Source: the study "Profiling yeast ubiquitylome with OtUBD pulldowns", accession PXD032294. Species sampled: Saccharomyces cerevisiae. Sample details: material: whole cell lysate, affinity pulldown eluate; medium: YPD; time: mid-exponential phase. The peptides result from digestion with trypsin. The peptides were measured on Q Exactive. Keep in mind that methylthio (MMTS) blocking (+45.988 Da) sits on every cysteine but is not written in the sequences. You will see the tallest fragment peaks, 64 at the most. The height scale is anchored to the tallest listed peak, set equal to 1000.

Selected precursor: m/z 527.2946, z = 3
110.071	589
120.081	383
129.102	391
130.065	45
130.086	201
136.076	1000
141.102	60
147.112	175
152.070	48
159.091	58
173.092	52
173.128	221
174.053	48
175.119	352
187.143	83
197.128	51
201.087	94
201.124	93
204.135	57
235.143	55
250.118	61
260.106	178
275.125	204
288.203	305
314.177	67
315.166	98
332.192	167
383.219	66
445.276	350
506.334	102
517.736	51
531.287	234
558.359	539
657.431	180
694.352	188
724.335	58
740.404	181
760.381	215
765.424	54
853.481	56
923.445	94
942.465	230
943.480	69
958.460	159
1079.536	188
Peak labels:
| m/z | ion |
|---|---|
| 136.076 | immonium Y |
| 558.359 | y5 |
| 129.102 | y1-H2O |
| 445.276 | y4 |
| 760.381 | b7 |
| 130.086 | y1-NH3 |
| 657.431 | y6 |
| 147.112 | y1 |
| 332.192 | y3 |
| 315.166 | y3-NH3 |
| 923.445 | b8 |
| 204.135 | y2 |
Best candidate: KTVDTTNYVILQGK (very high, 99%)
Modifications: none | Calculated monoisotopic mass: 1578.8617 Da | Error: +0.2 ppm | Share of listed intensity explained: 43% | Residues whose order the peaks leave open: K1-N7